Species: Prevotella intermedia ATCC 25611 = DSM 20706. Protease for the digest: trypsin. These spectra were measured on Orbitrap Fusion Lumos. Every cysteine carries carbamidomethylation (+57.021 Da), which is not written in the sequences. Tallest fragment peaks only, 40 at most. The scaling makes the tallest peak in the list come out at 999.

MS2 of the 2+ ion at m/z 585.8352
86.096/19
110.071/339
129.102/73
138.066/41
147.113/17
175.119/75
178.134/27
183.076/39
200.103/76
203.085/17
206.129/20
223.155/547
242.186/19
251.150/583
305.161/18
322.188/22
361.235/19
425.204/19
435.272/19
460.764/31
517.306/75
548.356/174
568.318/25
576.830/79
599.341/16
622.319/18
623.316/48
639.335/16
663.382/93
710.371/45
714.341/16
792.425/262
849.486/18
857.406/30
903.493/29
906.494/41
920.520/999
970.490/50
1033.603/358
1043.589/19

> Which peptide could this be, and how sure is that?
1. HLKEDLLFR, probability 99%

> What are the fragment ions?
{"imm. L/I": 86.096, "imm. H": 110.071, "y(1)": 175.119, "a(2)": 223.155, "internal-LK": 242.186, "b(2)": 251.150, "y(2)-NH3": 305.161, "y(2)": 322.188, "b(3)-H2O": 361.235, "y(3)": 435.272, "y(7)++": 460.764, "y(8)++": 517.306, "y(4)": 548.356, "prec-H2O++": 576.830, "b(5)": 623.316, "y(5)": 663.382, "y(6)": 792.425, "b(7)": 849.486, "y(7)-NH3": 903.493, "y(7)": 920.520, "y(8)": 1033.603}
Probable second peptide in the scan: AQLM[Oxidation]ATLYDK (2+, m/z 585.30): y(1) 147.113, b(2) 200.103, y(3) 425.204, y(5) 639.335, y(6) 710.371, y(7) 857.406, y(8) 970.490